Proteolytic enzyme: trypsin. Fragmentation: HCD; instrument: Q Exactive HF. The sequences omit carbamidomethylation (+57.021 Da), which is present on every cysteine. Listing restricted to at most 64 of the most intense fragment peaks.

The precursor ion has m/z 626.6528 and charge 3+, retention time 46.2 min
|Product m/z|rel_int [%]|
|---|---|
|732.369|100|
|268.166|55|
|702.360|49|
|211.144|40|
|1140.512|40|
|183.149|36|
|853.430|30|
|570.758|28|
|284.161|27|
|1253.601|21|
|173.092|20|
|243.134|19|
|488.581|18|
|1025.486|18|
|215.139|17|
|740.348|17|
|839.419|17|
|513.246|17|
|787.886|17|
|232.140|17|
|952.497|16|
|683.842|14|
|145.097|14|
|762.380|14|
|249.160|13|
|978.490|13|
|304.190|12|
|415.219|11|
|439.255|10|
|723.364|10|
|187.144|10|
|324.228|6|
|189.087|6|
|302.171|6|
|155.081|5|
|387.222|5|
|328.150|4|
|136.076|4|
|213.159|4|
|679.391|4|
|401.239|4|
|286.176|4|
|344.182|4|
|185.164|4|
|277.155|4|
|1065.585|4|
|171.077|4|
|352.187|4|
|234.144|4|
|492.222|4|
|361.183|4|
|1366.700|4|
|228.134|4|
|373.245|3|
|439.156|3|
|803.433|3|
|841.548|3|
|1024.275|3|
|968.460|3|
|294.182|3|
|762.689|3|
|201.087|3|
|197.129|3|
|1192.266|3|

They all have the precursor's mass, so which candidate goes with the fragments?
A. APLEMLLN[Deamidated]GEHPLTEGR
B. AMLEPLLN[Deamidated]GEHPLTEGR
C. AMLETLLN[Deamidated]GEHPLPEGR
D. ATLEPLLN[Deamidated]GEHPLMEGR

D, peptide ATLEPLLN[Deamidated]GEHPLMEGR. How many b and y ions match? 2 for A, 2 for B, 2 for C and 17 for D.

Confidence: secure, 99%
Peak annotations: 232.140 (y2 +GR); 361.183 (y3 +E); 492.222 (y4 +M); 702.360 (y6 +PL); 839.419 (y7 +H); 968.460 (y8 +E); 1025.486 (y9 +G); 513.246 (y9^2+); 1140.512 (y10 +N[Deamidated]); 570.758 (y10^2+); 1253.601 (y11 +L); 683.842 (y12^2+ +L); 732.369 (y13^2+ +P); 853.430 (y15^2+ +LE); 173.092 (b2 +AT); 286.176 (b3 +L); 415.219 (b4 +E); 723.364 (y13-H2O^2+); 787.886 (y14-H2O^2+); 155.081 (b2-H2O); 268.166 (b3-H2O); 145.097 (a2); 387.222 (a4); 183.149 (internal PL-CO); 187.144 (internal TL-CO); 197.129 (internal TL-H2O); 211.144 (internal PL); 215.139 (internal TL); 243.134 (internal LE); 324.228 (internal PLL); 344.182 (internal TLE); 439.156 (internal N[Deamidated]GEH); 439.255 (internal PLLN[Deamidated])